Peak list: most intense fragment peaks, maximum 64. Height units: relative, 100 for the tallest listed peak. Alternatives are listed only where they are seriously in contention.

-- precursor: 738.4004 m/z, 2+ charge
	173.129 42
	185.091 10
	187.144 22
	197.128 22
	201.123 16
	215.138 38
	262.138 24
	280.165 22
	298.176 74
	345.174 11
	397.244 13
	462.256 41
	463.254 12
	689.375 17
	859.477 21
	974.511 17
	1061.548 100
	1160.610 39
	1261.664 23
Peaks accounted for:
* 262.138 = y2 +DK
* 462.256 = y4 +TV
* 689.375 = y6 +QV
* 859.477 = y8 +AV
* 974.511 = y9 +D
* 1061.548 = y10 +S
* 1160.610 = y11 +V
* 1261.664 = y12 +T
* 215.138 = b2 +LT
* 197.128 = b2-H2O
* 298.176 = b3-H2O
* 397.244 = b4-H2O
* 187.144 = a2
* 173.129 = int TV-CO
* 201.123 = int TV
First choice: LTTVSDAVQVTVDK
P(correct): 0.99
Elemental formula: C63H110N16O24 | Mass error: -1.1 ppm | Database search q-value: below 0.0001 | From protein: Outer membrane protein assembly factor BamC (PA1011, Q9I4W2) | Taxon: Pseudomonas aeruginosa | Measured neutral mass: 1474.786 Da | Residues whose order the peaks leave open: L1-T2, A7-V8, Q9-V10, T11-V12, D13-K14

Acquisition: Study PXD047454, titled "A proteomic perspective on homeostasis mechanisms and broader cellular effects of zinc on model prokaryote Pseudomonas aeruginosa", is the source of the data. The specimen is from Pseudomonas aeruginosa PAO1. Recorded for this sample: material: cells; medium: M9 minimal medium; time: 16 h (mid-log phase). The peptides come from proteins digested with trypsin. Which instrument? Q Exactive.